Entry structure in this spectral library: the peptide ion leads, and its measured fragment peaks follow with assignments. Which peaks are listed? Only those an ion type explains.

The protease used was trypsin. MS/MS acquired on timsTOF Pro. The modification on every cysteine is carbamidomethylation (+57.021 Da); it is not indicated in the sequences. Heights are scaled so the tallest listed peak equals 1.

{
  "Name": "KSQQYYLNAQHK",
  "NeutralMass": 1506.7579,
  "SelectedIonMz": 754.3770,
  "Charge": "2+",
  "Mz": [326.189,394.215,395.201,412.225,455.216,483.261,513.246,518.766,580.275,635.302,646.816,681.331,690.337,710.389,745.868,873.450,1036.521,1096.541,1147.542,1164.582],
  "rel_int": [0.13,0.14,0.22,0.13,0.16,0.24,0.21,0.27,0.18,0.48,0.15,0.28,0.14,0.44,1.00,0.65,0.13,0.20,0.14,0.20],
  "assignment": ["b3-H2O","y3-H2O","y3-NH3","y3","b4-NH3","y4","b8 2+","y8 2+","y5-NH3","b5","y10 2+","b11 2+","y11 2+","y6","prec-NH3 2+","y7","y8","b9","y9-NH3","y9"]
}
Probability: 0.99

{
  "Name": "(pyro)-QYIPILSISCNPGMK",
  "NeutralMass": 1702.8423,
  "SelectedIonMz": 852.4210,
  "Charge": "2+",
  "Mz": [411.254,414.213,485.241,598.314,611.371,649.826,658.828,706.301,711.403,776.297,793.338,798.437,893.500,906.411,911.508,993.438,994.447,1106.550,1316.657,1317.664],
  "rel_int": [0.14,0.17,0.25,1.00,0.17,0.20,0.89,0.24,0.27,0.11,0.33,0.34,0.12,0.15,0.26,0.46,0.57,0.14,0.14,0.17],
  "assignment": ["int. PILS","y4-H2O","b4","b5","int. PILSIS","y12-H2O 2+","y12 2+","y6","b6","y7-NH3","y7","b7","b8-H2O","y8","b8","y9","y9 isotope","y10","y12","y12 isotope"]
}
Probability: 0.99